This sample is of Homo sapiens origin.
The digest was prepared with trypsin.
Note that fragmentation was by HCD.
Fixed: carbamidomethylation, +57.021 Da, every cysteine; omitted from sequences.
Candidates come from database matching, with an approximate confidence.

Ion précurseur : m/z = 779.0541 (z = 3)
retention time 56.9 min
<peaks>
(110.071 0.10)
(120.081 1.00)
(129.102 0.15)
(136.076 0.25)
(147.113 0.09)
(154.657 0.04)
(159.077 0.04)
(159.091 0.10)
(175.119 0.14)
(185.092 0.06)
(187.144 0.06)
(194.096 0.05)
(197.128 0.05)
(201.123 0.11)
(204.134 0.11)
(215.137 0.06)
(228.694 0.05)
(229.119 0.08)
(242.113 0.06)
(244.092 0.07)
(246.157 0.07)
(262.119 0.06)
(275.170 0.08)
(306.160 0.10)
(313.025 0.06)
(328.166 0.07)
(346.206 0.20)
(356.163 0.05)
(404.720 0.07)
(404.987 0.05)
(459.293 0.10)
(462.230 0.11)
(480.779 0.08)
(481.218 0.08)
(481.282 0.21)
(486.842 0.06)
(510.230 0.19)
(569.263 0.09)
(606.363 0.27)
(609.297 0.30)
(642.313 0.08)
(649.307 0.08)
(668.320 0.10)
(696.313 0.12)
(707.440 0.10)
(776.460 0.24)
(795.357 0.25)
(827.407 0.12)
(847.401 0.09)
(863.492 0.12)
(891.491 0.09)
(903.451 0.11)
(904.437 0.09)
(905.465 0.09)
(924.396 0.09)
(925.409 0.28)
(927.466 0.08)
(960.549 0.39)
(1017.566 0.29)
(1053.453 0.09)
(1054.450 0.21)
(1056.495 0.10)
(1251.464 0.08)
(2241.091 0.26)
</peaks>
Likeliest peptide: EPFPGWIDNFN(+0.98)GPSGLFIAAGK, probability 0.45; alternatively EPFPGWIDNFNGPSGLFIAAGK as its M+1 isotope, probability 0.30; alternatively EPFPGWIDN(+0.98)FNGPSGLFIAAGK, probability 0.20
Source protein: Fatty acyl-CoA reductase 1 (FAR1, Q8WVX9) | Protein's organism: Homo sapiens | Precursor neutral mass: 2334.140 Da
Annotated peaks for the leading candidate: 120.081 [Imm-F], 129.102 [y1-H2O], 147.113 [y1], 159.091 [Imm-W], 185.092 [PS internal], 201.123 [ID-CO internal], 204.134 [y2], 229.119 [ID internal], 242.113 [GPS internal], 262.119 [NF internal], 275.170 [y3], 346.206 [y4], 356.163 [b3-H2O], 459.293 [y5], 480.779 [y10²⁺], 510.230 [b5-H2O], 606.363 [y6], 696.313 [b6-H2O], 776.460 [y8], 827.407 [b7], 863.492 [y9], 904.437 [y17²⁺], 960.549 [y10], 1017.566 [y11], 1056.495 [b9]